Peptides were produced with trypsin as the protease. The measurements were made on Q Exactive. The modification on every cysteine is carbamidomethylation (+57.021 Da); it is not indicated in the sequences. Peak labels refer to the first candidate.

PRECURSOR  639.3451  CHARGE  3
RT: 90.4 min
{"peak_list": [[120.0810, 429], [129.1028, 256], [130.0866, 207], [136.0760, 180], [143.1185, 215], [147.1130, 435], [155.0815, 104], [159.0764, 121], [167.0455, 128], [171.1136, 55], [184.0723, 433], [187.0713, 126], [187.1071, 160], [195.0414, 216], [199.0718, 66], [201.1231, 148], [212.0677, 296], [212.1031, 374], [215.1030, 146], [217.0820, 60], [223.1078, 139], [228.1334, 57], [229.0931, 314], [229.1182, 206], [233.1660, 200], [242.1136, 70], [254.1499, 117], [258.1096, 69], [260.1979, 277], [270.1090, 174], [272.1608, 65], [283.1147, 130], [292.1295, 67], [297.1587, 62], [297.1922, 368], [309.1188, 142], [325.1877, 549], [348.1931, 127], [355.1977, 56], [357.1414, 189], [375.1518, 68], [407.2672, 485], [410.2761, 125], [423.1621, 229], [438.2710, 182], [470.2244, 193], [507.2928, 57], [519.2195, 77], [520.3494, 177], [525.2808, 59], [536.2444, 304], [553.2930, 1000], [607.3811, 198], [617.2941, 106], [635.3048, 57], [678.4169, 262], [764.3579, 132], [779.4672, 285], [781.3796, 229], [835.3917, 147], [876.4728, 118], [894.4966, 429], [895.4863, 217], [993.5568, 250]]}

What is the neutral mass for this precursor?
First m/z − 1.00728, then × 3: 1915.013 Da.

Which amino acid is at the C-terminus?
Lysine, symbol K.

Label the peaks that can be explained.
147.1130 is y1 | 260.1979 is y2 | 407.2672 is y3 | 520.3494 is y4 | 607.3811 is y5 | 678.4169 is y6 | 779.4672 is y7 | 894.4966 is y8 | 993.5568 is y9 | 229.0931 is b2 | 781.3796 is b8 | 129.1028 is y1-18 | 130.0866 is y1-17 | 876.4728 is y8-18 | 212.0677 is b2-17 | 309.1188 is b3-17 | 423.1621 is b5-17 | 536.2444 is b6-17 | 764.3579 is b8-17 | 835.3917 is b9-17 | 143.1185 is int GL-28 | 155.0815 is int PG | 159.0764 is int AS | 171.1136 is int GL | 187.0713 is int DA | 187.1071 is int VD-28 | 199.0718 is int DT-18 | 201.1231 is int SL | 212.1031 is int NP | 215.1030 is int VD | 217.0820 is int DT | 228.1334 is int GGL | 229.1182 is int ID | 254.1499 is int ASL-18 | 258.1096 is int DAA | 272.1608 is int ASL | 325.1877 is int PGGL | 348.1931 is int SLF | 375.1518 is int DTAS | 438.2710 is int PGGLI | 120.0810 is Imm-F

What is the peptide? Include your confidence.
NNPGGLIDAAVDTASLFIK - almost certain, 99%

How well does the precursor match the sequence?
Calc. m/z 639.3423, error +4.4 ppm.

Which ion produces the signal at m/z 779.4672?
m/z 779.4672 = y7; the last 7 residues (TASLFIK), charge 1+.

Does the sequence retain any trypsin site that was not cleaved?
None present.

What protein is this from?
C-terminal processing peptidase (HMPREF9195_00595, A0AA87NSE1, Treponema medium), residues 247 to 265.